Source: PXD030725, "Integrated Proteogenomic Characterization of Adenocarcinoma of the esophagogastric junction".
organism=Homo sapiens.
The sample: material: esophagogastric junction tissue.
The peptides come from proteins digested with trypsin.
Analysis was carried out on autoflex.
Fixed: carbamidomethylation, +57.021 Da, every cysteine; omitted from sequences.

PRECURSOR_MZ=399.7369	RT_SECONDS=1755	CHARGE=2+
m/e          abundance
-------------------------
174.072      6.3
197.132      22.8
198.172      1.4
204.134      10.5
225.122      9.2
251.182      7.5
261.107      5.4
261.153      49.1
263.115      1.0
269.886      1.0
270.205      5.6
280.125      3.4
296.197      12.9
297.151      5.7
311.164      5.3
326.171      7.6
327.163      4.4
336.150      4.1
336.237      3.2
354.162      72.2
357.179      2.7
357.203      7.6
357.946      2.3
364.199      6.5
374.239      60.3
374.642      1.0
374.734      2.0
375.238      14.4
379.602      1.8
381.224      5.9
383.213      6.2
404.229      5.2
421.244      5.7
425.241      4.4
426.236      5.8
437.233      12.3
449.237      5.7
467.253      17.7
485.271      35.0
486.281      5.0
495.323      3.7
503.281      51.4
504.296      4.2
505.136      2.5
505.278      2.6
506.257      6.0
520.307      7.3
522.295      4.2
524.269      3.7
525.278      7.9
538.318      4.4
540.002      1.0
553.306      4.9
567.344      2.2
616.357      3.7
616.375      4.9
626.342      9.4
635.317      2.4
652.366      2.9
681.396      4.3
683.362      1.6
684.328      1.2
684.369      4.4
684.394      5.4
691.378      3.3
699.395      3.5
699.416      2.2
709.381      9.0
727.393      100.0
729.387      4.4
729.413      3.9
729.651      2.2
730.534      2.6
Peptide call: VT(-h2o)LELGGK - 0.85; something unlisted - 0.15
Calculated monoisotopic mass: 797.4647 Da; Error: -6.8 ppm; Explained intensity: 36%; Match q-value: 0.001; Neutral mass: 797.459 Da
Assigned peaks:
204.13,y2
261.15,y3
296.20,b3
326.17,int. T(-h2o)LE
357.18,int. ELGG
374.24,y4
425.24,b4
485.27,y5-H2O
503.28,y5
520.31,b5-H2O
538.32,b5
616.38,y6
652.37,b7
681.40,y7-H2O
699.40,y7